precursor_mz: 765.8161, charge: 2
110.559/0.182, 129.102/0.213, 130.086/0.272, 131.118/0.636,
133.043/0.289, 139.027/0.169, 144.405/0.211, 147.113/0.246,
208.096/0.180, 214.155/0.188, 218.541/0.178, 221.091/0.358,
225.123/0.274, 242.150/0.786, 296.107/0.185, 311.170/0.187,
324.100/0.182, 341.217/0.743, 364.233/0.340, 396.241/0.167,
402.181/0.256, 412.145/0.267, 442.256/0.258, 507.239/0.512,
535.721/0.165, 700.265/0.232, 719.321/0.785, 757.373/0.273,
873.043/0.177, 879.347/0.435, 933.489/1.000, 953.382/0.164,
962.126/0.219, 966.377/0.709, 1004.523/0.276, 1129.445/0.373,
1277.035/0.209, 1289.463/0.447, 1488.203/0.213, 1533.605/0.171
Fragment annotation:
129.102 → y1-H2O
130.086 → y1-NH3
133.043 → immonium C(cam)
147.113 → y1
214.155 → a2
225.123 → b2-NH3
242.150 → b2
296.107 → int C(+57.02)Y-CO
324.100 → int C(+57.02)Y
402.181 → b3
507.239 → y5
700.265 → y12-H2O++
719.321 → y7
879.347 → y8
966.377 → y9
1129.445 → y10
1289.463 → y11
Assignment: LQC(+57.02)YSC(+57.02)PDGSSEK 0.99
Error: +3.3 ppm | Explained intensity: 49% | Bonds covered: 7 of 12 | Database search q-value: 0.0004 | Protein match: CD59 glycoprotein (LOC115579574, A0A671W433) | Position in protein: 25-37 | Taxon: Sparus aurata

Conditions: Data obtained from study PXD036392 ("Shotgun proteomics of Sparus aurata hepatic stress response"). Sample organism: Sparus aurata. Recorded for this sample: material: liver; trial: hypoxia; time: 48 h. Digest: trypsin. Instrument of acquisition: Q Exactive.